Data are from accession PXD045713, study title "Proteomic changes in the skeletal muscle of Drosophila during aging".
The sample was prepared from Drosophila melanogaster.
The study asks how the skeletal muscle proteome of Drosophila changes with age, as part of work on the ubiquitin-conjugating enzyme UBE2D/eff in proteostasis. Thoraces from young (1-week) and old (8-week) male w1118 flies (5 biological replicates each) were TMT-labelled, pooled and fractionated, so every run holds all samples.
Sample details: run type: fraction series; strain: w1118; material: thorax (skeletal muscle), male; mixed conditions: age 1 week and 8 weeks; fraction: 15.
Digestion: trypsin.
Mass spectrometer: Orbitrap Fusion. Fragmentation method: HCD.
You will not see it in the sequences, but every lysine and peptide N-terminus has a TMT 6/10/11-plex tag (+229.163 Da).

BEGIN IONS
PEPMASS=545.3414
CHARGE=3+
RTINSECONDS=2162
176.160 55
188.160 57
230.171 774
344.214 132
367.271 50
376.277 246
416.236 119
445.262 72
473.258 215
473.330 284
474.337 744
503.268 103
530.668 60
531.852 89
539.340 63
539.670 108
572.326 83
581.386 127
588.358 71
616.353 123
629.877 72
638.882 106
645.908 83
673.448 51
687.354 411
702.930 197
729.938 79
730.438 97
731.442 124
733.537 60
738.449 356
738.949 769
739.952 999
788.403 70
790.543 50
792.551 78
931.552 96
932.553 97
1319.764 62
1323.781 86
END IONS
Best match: NEVDTIKK
Estimated confidence: secure
Precursor mass error: +0.3 ppm
Share of listed intensity explained: 45%
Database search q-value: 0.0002
Protein's organism: Drosophila melanogaster
Observed mass: 1633.002 Da
Fragment ions:
intact tag 230.171
b1 344.214
y2++ 367.271
y1 376.277
a2 445.262
b2 473.258
y4++ 474.337
y5++ 531.852
precursor-H2O+++ 539.340
precursor-NH3+++ 539.670
b3 572.326
y6++ 581.386
b7++ 629.877
y7++ 645.908
b4 687.354
y2 733.537
b5 788.403